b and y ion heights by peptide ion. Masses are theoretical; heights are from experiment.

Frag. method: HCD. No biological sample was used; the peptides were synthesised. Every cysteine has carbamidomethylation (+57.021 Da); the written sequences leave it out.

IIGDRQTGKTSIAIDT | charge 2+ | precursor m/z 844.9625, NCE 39
pic 969.548 / 100.0 "b9"
pic 227.175 / 82.3 "b2"
pic 841.453 / 75.4 "b8"
pic 555.325 / 58.7 "b5"
pic 235.092 / 56.2 "y2"
pic 579.317 / 48.9 "b11 2+"
pic 1157.627 / 42.7 "b11"
pic 535.801 / 40.0 "b10 2+"
pic 784.431 / 39.0 "b7"
pic 683.383 / 25.5 "b6"
pic 120.066 / 20.4 "y1"
pic 399.224 / 16.8 "b4"
pic 1070.595 / 16.2 "b10"
pic 1341.749 / 14.7 "b13"
pic 671.378 / 14.3 "b13 2+"
pic 485.277 / 12.9 "b9 2+"
pic 284.197 / 11.0 "b3"
pic 1270.711 / 8.8 "b12"
pic 785.433 / 8.6 "b15 2+"

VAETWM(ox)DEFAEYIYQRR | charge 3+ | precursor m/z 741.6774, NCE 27
pic 962.438 / 100.0 "y14 2+"
pic 818.875 / 99.3 "y12 2+"
pic 911.914 / 90.4 "y13 2+"
pic 1026.960 / 76.5 "y15 2+"
pic 745.357 / 74.1 "y11 2+"
pic 171.113 / 67.0 "b2"
pic 1062.478 / 47.4 "y16 2+"
pic 687.844 / 32.0 "y10 2+"
pic 300.155 / 19.7 "b3"
pic 623.322 / 13.9 "y9 2+"
pic 401.203 / 10.0 "b4"
pic 175.119 / 8.5 "y1"
pic 449.748 / 7.6 "y6 2+"
pic 549.788 / 6.5 "y8 2+"
pic 587.282 / 4.9 "b5"
pic 898.489 / 3.4 "y6"

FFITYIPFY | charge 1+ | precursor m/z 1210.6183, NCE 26
pic 672.339 / 100.0 "b5"
pic 426.202 / 72.5 "y3"
pic 785.423 / 42.2 "b6"
pic 539.286 / 27.4 "y4"
pic 295.144 / 22.0 "b2"
pic 509.276 / 21.2 "b4"
pic 408.228 / 20.8 "b3"
pic 329.150 / 9.7 "y2"
pic 1029.544 / 5.5 "b8"
pic 882.476 / 2.9 "b7"

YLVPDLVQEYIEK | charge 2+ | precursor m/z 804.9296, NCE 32
pic 277.155 / 100.0 "b2"
pic 1233.636 / 52.4 "y10"
pic 617.322 / 29.5 "y10 2+"
pic 809.404 / 12.9 "y6"
pic 908.472 / 9.0 "y7"
pic 1021.556 / 8.4 "y8"
pic 552.303 / 7.3 "y4"
pic 1136.583 / 7.0 "y9"
pic 681.345 / 6.7 "y5"
pic 1332.705 / 5.6 "y11"
pic 666.856 / 5.5 "y11 2+"
pic 376.223 / 4.8 "b3"
pic 276.155 / 4.6 "y2"
pic 147.113 / 3.2 "y1"
pic 389.239 / 3.0 "y3"
pic 1333.704 / 2.8 "b11"
pic 588.303 / 0.9 "b5"
pic 1057.556 / 0.7 "b9"
pic 701.387 / 0.7 "b6"
pic 1445.789 / 0.3 "y12"
pic 405.206 / 0.2 "y6 2+"

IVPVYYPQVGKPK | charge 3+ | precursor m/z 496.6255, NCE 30
pic 638.358 / 100.0 "y11 2+"
pic 213.160 / 45.0 "b2"
pic 753.462 / 42.7 "y7"
pic 429.282 / 32.9 "y4"
pic 244.166 / 27.3 "y2"
pic 1079.588 / 25.7 "y9"
pic 528.350 / 24.5 "y5"
pic 540.298 / 21.3 "y9 2+"
pic 377.235 / 18.3 "y7 2+"
pic 147.113 / 12.0 "y1"
pic 916.525 / 11.7 "y8"
pic 589.832 / 7.5 "y10 2+"
pic 458.766 / 6.3 "y8 2+"
pic 687.893 / 6.1 "y12 2+"
pic 310.213 / 3.7 "b3"
pic 1178.657 / 3.5 "y10"
pic 264.679 / 2.5 "y5 2+"
pic 372.261 / 2.4 "y3"

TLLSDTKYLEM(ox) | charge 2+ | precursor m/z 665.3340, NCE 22
pic 215.139 / 100.0 "b2"
pic 1002.445 / 77.7 "y8"
pic 1115.529 / 75.0 "y9"
pic 558.268 / 42.8 "y9 2+"
pic 166.053 / 32.2 "y1"
pic 328.223 / 31.7 "b3"
pic 915.413 / 23.5 "y7"
pic 1164.615 / 17.9 "b10"
pic 1035.572 / 16.9 "b9"
pic 295.096 / 16.3 "y2"
pic 800.386 / 14.7 "y6"
pic 415.255 / 8.6 "b4"
pic 699.338 / 7.2 "y5"
pic 571.243 / 5.9 "y4"
pic 530.282 / 5.4 "b5"
pic 922.488 / 5.3 "b8"
pic 408.180 / 4.8 "y3"
pic 614.810 / 4.1 "y10 2+"
pic 631.330 / 3.4 "b6"
pic 759.425 / 3.1 "b7"
pic 582.811 / 1.9 "b10 2+"
pic 501.726 / 0.6 "y8 2+"
pic 1228.613 / 0.4 "y10"

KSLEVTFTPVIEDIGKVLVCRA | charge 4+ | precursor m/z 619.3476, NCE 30
pic 784.945 / 100.0 "y14 2+"
pic 523.632 / 54.5 "y14 3+"
pic 686.884 / 38.6 "y12 2+"
pic 805.445 / 26.6 "b7"
pic 736.419 / 16.9 "y13 2+"
pic 906.493 / 16.4 "b8"
pic 658.377 / 15.8 "b6"
pic 630.342 / 15.5 "y11 2+"
pic 557.315 / 12.9 "y15 3+"
pic 557.329 / 12.9 "b5"
pic 618.339 / 10.2 "y5"
pic 508.308 / 9.3 "y9 2+"
pic 453.750 / 8.7 "b8 2+"
pic 835.469 / 8.3 "y15 2+"
pic 505.255 / 8.1 "y4"
pic 717.408 / 7.9 "y6"
pic 565.821 / 6.9 "y10 2+"
pic 902.524 / 5.2 "y8"
pic 619.684 / 4.3 "b17 3+"
pic 458.259 / 4.0 "y12 3+"
pic 458.261 / 4.0 "b4"
pic 406.187 / 3.9 "y3"
pic 451.766 / 3.8 "y8 2+"
pic 909.003 / 2.7 "y16 2+"
pic 845.503 / 2.2 "y7"
pic 1015.608 / 1.9 "y9"
pic 1102.614 / 1.8 "b10"
pic 502.277 / 1.8 "b9 2+"
pic 1130.635 / 1.6 "y10"
pic 1259.678 / 1.1 "y11"
pic 329.218 / 1.0 "b3"
pic 423.255 / 0.9 "y7 2+"
pic 403.226 / 0.8 "b7 2+"
pic 329.692 / 0.8 "b6 2+"
pic 246.156 / 0.8 "y2"

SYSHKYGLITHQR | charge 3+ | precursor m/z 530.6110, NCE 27
pic 670.365 / 100.0 "y11 2+"
pic 541.284 / 64.9 "y4"
pic 525.274 / 47.4 "b9 2+"
pic 440.236 / 26.5 "y3"
pic 626.849 / 23.4 "y10 2+"
pic 558.320 / 22.3 "y9 2+"
pic 654.368 / 19.2 "y5"
pic 251.103 / 18.5 "b2"
pic 936.457 / 15.8 "b8"
pic 271.146 / 15.8 "y4 2+"
pic 468.732 / 15.8 "b8 2+"
pic 303.178 / 10.4 "y2"
pic 327.688 / 9.9 "y5 2+"
pic 494.272 / 9.2 "y8 2+"
pic 220.622 / 8.0 "y3 2+"
pic 987.537 / 7.7 "y8"
pic 575.798 / 6.9 "b10 2+"
pic 175.119 / 6.7 "y1"
pic 824.474 / 6.0 "y7"
pic 475.194 / 5.5 "b4"
pic 412.741 / 5.0 "y7 2+"
pic 644.328 / 4.9 "b11 2+"
pic 1049.542 / 4.7 "b9"
pic 603.289 / 4.6 "b5"
pic 766.352 / 4.1 "b6"
pic 823.373 / 3.9 "b7"
pic 338.135 / 3.8 "b3"
pic 751.897 / 3.0 "y12 2+"
pic 1115.632 / 2.9 "y9"
pic 708.357 / 2.9 "b12 2+"
pic 384.230 / 2.3 "y6 2+"

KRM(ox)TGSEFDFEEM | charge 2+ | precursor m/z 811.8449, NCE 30
pic 534.743 / 100.0 "b9 2+"
pic 672.798 / 75.5 "b11 2+"
pic 737.319 / 45.0 "b12 2+"
pic 1068.478 / 39.7 "b9"
pic 806.383 / 39.4 "b7"
pic 608.277 / 38.3 "b10 2+"
pic 150.058 / 36.2 "y1"
pic 279.101 / 22.2 "y2"
pic 1215.546 / 18.7 "b10"
pic 1344.589 / 14.8 "b11"
pic 477.229 / 14.2 "b8 2+"
pic 953.451 / 13.6 "b8"
pic 403.695 / 8.8 "b7 2+"
pic 555.212 / 8.5 "y4"
pic 408.144 / 5.9 "y3"